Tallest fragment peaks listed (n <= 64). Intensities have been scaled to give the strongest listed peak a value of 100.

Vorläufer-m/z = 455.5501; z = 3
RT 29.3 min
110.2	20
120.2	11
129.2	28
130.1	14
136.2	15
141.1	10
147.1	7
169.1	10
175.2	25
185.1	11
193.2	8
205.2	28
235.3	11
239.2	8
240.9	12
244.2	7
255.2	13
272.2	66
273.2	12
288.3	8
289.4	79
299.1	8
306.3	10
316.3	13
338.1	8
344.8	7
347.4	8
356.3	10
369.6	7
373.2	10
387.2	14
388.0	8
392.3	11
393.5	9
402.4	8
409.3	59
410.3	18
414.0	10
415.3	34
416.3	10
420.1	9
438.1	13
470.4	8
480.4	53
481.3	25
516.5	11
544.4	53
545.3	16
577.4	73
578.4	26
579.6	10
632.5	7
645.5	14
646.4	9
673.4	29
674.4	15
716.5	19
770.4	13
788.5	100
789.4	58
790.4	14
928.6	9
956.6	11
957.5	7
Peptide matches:
- (+27.99)-RMVEEDPAHPR (fair)
Neutral mass: 1363.628 Da
Interpreted peaks:
b(6) 788.5
y(5)²⁺ 289.4
y(5) 577.4
y(2) 272.2
y(3) 409.3
b(6) M+1 789.4
b(4) 544.4
y(4) 480.4
b(3) 415.3
b(5) 673.4
y(3)²⁺ 205.2
y(5) M+1 578.4
y(1) 175.2
imm(H) 110.2
y(3) M+1 410.3
b(4) M+1 545.3
b(5) M+1 674.4
a(3) 387.2
b(2) 316.3
b(6)-H2O 770.4
y(4)²⁺ 240.9
b(1) 185.1
b(8) 956.6
b(3) M+1 416.3
y(7)-H2O²⁺ 402.4
b(2)-NH3 299.1
a(2) 288.3
b(8) M+1 957.5

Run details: The digestion used trypsin. The instrument in this experiment was Orbitrap Fusion; ions were fragmented by HCD. MS2 resolution: low (0.5 m/z tolerance).